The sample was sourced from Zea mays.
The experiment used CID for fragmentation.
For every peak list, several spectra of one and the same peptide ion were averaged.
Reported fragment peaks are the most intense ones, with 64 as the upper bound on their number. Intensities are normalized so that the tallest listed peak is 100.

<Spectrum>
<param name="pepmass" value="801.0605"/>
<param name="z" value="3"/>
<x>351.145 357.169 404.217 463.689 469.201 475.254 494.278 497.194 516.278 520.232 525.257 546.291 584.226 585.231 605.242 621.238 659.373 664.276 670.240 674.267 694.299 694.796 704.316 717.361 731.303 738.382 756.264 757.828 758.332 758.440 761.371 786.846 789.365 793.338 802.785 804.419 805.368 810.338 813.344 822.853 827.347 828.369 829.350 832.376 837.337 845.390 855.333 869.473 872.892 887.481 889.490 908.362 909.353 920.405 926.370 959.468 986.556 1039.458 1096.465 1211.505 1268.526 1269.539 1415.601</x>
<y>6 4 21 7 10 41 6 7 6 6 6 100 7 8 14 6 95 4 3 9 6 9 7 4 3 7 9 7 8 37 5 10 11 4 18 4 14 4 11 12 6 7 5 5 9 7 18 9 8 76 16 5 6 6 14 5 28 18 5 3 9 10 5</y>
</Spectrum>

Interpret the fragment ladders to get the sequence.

At charge 3+, a precursor m/z of 801.0605 gives a neutral mass of 2400.160 Da.

y ions: C-terminus first, starting mass water plus a proton (19.018):
y? 404.217: +385.199 = a gap (residues unknown)
y? 475.254: +71.037 = A
y? 546.291: +71.037 = A
y? 659.373: +113.082 = L/I
y? 758.440: +99.067 = V
y? 887.481: +129.041 = E
y? 986.556: +99.075 = V
The whole peptide (MH+) lies 1414.61 above the last y ion, matching a gap (residues unknown)

b series, N-terminal residue first, counted from a proton (1.007):
b? 497.194: +496.187 = a gap (residues unknown)
b? 584.226: +87.032 = S
b? 756.264: +172.038 = tentatively D + G, order unknown
b? 855.333: +99.069 = V
b? 926.370: +71.037 = A
b? 1039.458: +113.088 = L/I
b? 1096.465: +57.007 = G
b? 1211.505: +115.040 = D
b? 1268.526: +57.021 = G
b? 1415.601: +147.075 = F

What the steps support is <gap 496.187>S<gap 172.038>VALGDGFVEVLAA<gap 385.199>; they leave the rest open. Leu and Ile weigh the same, so both are written L.

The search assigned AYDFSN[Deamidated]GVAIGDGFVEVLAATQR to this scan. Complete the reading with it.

The gap of 496.187 is AYDF, calculated 496.196.
The gap of 172.038 is N[Deamidated]G, calculated 172.048.
The gap of 385.199 is TQR, calculated 385.207.
Its calculated mass is 2400.160 Da, and the precursor gives 2400.160.

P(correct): 0.99
What each peak is: y5 (546.291), y6 (659.373), y8 (887.481), y4 (475.254), y7 (758.440), y9 (986.556), y3 (404.217), b10 (1039.458), b8 (855.333), b9 (926.370), a4 (469.201), b13 13C (1269.539), b7 (756.264), b13 (1268.526), y8-H2O (869.473), b8-H2O (837.337), b4 (497.194), b5 (584.226), y14^2 (738.382), b9-NH3 (909.353), a8 (827.347), b9-H2O (908.362), b11 (1096.465), b14 (1415.601), internal AIGD (357.169), b12 (1211.505)